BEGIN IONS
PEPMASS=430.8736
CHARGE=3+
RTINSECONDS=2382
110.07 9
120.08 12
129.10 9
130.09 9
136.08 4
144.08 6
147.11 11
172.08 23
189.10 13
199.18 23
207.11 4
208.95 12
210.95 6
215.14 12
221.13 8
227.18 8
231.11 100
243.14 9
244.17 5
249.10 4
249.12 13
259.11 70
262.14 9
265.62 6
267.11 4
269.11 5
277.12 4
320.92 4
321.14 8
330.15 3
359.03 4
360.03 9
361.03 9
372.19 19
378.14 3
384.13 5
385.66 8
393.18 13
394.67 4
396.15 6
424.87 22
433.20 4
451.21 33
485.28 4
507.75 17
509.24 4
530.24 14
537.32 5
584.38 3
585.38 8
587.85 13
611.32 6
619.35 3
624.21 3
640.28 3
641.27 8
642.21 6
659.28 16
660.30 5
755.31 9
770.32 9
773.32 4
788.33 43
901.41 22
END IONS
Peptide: (+42.01)-SFILEEHMDK, very high
Chemical formula: C57H87N13O19S | Calculated monoisotopic mass: 1289.5962 Da | Bond coverage: 8 of 9
Assignments:
110.07: Imm-H
120.08: Imm-F
129.10: y1-H2O+
130.09: y1-NH3+
147.11: y1+
199.18: internal IL-CO
215.14: internal LE-CO
227.18: internal IL
243.14: internal LE
249.10: internal EH-H2O
249.12: a2+
259.11: b2-H2O+
262.14: y2+
265.62: y4++
267.11: internal EH
269.11: internal HM
277.12: b2+
321.14: y5-H2O++
330.15: y5++
372.19: b3-H2O+
378.14: internal EEH-H2O
384.13: internal HMD
385.66: y6-H2O++
393.18: y3+
394.67: y6++
396.15: internal EEH
424.87: p-H2O+++
451.21: y7++
485.28: b4-H2O+
507.75: y8++
530.24: y4+
641.27: y5-H2O+
659.28: y5+
770.32: y6-H2O+
788.33: y6+
901.41: y7+

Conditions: Sample organism: Homo sapiens. The protease here was trypsin. Fragmentation | HCD.